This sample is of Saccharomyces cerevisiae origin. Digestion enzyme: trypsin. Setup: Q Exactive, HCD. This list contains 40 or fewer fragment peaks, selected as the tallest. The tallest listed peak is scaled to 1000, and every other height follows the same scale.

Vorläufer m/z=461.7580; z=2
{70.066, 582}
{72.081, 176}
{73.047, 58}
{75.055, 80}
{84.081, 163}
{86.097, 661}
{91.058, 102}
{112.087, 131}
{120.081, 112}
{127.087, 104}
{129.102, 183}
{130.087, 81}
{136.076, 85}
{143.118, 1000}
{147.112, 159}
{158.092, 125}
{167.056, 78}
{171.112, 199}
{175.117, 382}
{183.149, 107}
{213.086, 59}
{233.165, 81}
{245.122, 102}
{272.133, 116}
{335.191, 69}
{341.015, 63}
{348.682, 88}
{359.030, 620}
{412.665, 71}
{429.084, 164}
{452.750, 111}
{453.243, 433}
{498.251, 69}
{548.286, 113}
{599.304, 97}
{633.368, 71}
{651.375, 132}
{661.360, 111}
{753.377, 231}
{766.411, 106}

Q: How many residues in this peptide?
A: A total of 7 residues.

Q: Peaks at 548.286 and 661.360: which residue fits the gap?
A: The separation is 113.074, consistent with leucine or isoleucine (L/I) at residue mass 113.084.

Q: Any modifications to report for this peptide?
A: No, none to report.

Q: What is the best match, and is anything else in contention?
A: RDYIISR
Estimated probability: 0.99
Next best: none close

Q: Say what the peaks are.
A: 175.117 -> y1; 651.375 -> y5; 766.411 -> y6; 272.133 -> b2; 548.286 -> b4; 661.360 -> b5; 158.092 -> y1-NH3; 245.122 -> y2-NH3; 633.368 -> y5-H2O; 452.750 -> precursor-H2O²⁺; 453.243 -> precursor-NH3²⁺; 86.097 -> imm(L/I); 112.087 -> imm(R-NH3); 136.076 -> imm(Y)

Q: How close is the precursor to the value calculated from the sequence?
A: By calculation the m/z is 461.7589, which means an error of -1.9 ppm.

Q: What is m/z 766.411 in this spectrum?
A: The m/z 766.411 peak is y6, meaning the last 6 residues (DYIISR), charge 1+.

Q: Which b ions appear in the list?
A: b2, b4 and b5.

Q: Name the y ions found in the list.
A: y1, y5 and y6.